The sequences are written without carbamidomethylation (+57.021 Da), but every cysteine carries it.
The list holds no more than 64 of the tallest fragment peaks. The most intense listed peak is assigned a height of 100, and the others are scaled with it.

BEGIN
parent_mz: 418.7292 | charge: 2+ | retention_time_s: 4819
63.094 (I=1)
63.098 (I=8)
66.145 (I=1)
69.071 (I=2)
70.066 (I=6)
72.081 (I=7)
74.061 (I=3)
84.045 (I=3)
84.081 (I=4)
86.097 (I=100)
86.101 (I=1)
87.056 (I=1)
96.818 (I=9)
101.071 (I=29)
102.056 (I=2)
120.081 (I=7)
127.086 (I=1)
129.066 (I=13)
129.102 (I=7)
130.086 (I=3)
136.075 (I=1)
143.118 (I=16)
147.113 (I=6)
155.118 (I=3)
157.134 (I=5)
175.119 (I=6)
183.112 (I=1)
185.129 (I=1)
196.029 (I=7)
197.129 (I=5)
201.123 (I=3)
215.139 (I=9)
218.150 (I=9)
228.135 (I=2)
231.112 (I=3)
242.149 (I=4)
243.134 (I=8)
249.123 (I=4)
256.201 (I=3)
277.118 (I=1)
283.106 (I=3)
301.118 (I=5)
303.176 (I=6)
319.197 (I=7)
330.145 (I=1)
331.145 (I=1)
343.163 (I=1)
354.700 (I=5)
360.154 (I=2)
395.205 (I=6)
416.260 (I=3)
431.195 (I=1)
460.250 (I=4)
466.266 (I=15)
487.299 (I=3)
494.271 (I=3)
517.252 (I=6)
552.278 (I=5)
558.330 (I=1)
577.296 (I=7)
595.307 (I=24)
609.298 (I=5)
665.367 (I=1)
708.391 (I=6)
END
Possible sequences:
#1 GAIEFTAK, confident
PTMs: none; Chemical formula: C38H61N9O12; Explained intensity: 67%; Bonds covered: 6 of 7; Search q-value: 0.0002; Residues whose order the peaks leave open: G1-A2
What each peak is: T immonium 74.061, E-H2O immonium 84.045, K-NH3 immonium 84.081, L/I immonium 86.097, a2 101.071, E immonium 102.056, F immonium 120.081, b2 129.066, y1-H2O 129.102, y1-NH3 130.086, y1 147.113, AI-CO internal 157.134, AI internal 185.129, y2-NH3 201.123, IE-CO internal 215.139, y2 218.150, FT-H2O internal 231.112, b3 242.149, IE internal 243.134, FT internal 249.123, EF internal 277.118, y3 319.197, y6++ 354.700, y4 466.266, y5-H2O 577.296, y5 595.307, y6 708.391

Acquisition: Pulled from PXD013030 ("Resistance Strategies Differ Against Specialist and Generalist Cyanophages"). Sample conditions: organism: Synechococcus; treatment: uninfected. enzyme=trypsin. Mass spectrometer Q Exactive, fragmentation HCD.